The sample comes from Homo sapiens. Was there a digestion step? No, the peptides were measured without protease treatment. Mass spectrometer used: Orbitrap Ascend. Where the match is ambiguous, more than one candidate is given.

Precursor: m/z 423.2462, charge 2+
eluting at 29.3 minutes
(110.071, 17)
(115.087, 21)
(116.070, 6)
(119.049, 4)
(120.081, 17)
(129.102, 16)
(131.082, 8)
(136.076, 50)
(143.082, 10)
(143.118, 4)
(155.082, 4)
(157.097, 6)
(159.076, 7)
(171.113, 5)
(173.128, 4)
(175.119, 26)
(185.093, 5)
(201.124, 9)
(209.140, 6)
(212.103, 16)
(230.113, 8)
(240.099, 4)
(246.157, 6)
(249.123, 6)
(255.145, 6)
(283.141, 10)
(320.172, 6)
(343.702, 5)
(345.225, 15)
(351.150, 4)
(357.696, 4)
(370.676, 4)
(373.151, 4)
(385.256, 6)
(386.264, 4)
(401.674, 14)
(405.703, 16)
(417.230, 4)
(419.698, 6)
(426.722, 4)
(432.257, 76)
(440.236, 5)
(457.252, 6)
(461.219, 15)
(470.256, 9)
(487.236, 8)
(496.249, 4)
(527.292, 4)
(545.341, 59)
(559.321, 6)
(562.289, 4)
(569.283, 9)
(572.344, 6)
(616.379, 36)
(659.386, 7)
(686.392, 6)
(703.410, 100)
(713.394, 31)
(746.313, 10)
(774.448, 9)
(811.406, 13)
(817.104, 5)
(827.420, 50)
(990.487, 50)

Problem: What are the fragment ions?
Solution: 175.119 [y1]; 246.157 [y2]; 345.225 [y3]; 432.257 [y4]; 545.341 [y5]; 616.379 [y6]; 703.410 [y7]; 774.448 [y8]; 143.082 [b2]; 230.113 [b3]; 212.103 [b3-H2O]; 283.141 [b4-H2O]; 115.087 [a2]; 131.082 [int AS-CO]; 143.118 [int VA-CO]; 159.076 [int AS]; 171.113 [int VA]; 173.128 [int IS-CO]; 201.124 [int IS]

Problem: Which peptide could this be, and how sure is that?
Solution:
1. AASAISVAR	0.99

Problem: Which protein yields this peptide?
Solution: Plasma protease C1 inhibitor (SERPING1, P05155), residues 458 to 466.

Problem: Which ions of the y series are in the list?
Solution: y1, y2, y3, y4, y5, y6, y7 and y8.